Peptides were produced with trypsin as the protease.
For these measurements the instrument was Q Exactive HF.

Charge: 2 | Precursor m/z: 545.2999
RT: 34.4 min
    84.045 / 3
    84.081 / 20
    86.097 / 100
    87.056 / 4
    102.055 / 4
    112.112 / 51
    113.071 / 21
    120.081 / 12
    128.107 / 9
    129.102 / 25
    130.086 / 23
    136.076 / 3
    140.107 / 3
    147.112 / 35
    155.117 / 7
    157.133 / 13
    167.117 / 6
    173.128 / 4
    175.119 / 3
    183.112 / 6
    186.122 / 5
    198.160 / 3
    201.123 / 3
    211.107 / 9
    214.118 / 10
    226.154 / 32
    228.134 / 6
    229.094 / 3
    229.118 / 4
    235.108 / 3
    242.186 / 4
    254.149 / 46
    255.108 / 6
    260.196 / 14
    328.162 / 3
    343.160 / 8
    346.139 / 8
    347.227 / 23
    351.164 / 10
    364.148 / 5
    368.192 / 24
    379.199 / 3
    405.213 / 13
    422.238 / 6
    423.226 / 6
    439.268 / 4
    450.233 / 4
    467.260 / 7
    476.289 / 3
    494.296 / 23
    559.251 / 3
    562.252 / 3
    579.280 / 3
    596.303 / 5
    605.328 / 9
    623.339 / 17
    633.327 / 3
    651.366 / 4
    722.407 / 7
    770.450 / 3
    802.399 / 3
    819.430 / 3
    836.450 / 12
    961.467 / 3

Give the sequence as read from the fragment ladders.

From precursor m/z 545.2999 and charge 2+, the neutral mass comes to 1088.585 Da.

The y ladder begins at 19.018 (water plus a proton) and is read from the C-terminus:
y1 147.112: +128.094 = K
y2 260.196: +113.084 = L/I
y3 347.227: +87.031 = S
y4 494.296: +147.069 = F
y5 623.339: +129.043 = E
y6 722.407: +99.068 = V
y7 836.450: +114.043 = N
Subtract the last y ion from the whole peptide (MH+): 253.14 = a gap that fits P + R (order open)

Starting from a proton (1.007), the b series reads from the N-terminus:
b1 140.107: +139.100 = L/I with the terminal +26.02
b2 254.149: +114.042 = N
b3 368.192: +114.043 = N
b4 467.260: +99.068 = V
b5 596.303: +129.043 = E

Match: (+26)-LNNVEFSLK, calculated mass 1088.587 Da. The ladders do not distinguish L from I.

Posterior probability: 0.85
Assigned peaks: imm. E-18 (84.045) | imm. K-17 (84.081) | imm. L/I (86.097) | imm. N (87.056) | imm. E (102.055) | a(1) (112.112) | imm. F (120.081) | y(1)-18 (129.102) | y(1)-17 (130.086) | b(1) (140.107) | y(1) (147.112) | internal-SL-28 (173.128) | internal-SL-18 (183.112) | internal-NV-28 (186.122) | internal-SL (201.123) | internal-VE-18 (211.107) | internal-NV (214.118) | a(2) (226.154) | internal-NN (229.094) | internal-VE (229.118) | internal-FS (235.108) | y(2)-18 (242.186) | b(2) (254.149) | y(2) (260.196) | internal-NNV (328.162) | internal-NVE (343.160) | internal-EFS-18 (346.139) | y(3) (347.227) | b(3)-17 (351.164) | internal-EFS (364.148) | b(3) (368.192) | a(4) (439.268) | b(4)-17 (450.233) | b(4) (467.260) | y(4)-18 (476.289) | y(4) (494.296) | b(5)-17 (579.280) | b(5) (596.303) | y(5)-18 (605.328) | y(5) (623.339) | y(6) (722.407) | y(7)-17 (819.430) | y(7) (836.450)